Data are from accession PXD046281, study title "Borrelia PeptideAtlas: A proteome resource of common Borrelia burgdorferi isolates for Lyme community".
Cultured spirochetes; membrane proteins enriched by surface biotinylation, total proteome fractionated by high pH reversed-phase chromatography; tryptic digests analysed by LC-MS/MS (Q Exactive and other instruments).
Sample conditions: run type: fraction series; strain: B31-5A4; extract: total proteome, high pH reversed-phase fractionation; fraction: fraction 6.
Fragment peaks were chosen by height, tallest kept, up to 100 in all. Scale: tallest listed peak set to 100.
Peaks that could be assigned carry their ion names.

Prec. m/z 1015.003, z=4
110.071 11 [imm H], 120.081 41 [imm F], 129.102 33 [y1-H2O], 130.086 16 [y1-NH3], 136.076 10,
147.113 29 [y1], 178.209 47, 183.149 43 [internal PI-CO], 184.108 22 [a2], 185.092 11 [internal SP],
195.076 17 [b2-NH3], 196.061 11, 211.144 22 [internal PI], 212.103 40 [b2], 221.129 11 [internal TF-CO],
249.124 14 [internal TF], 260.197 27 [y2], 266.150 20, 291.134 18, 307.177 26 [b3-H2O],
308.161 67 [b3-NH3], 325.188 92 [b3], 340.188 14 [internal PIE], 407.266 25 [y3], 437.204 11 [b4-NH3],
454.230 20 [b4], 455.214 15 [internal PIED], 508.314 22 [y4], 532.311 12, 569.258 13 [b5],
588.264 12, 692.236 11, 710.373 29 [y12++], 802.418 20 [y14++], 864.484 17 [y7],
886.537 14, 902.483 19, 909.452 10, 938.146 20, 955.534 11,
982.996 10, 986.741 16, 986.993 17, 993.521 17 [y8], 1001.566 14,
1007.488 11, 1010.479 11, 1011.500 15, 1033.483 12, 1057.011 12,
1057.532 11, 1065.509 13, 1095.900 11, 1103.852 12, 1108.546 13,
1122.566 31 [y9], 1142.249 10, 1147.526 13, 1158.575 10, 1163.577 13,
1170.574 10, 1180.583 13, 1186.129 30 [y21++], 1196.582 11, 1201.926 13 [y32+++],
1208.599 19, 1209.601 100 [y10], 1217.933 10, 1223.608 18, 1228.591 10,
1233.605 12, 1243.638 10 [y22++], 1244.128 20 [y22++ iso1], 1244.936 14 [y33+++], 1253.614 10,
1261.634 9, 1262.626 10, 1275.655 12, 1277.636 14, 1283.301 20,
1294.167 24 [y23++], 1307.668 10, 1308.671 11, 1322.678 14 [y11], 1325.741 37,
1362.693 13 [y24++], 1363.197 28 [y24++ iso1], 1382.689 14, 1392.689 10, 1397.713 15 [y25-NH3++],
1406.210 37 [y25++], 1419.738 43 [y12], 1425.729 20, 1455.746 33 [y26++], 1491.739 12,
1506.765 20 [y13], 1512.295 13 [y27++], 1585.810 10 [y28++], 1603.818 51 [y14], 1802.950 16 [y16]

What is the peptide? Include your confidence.
1. NPIEDGM(+15.99)NFIVSHTDSPRLDAKPSPISEENELTFIK 0.99

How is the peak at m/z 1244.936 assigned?
At m/z 1244.936 the ion is y33+++, which denotes the last 33 residues (EDGMNFIVSHTDSPRLDAKPSPISEENELTFIK), charge 3+.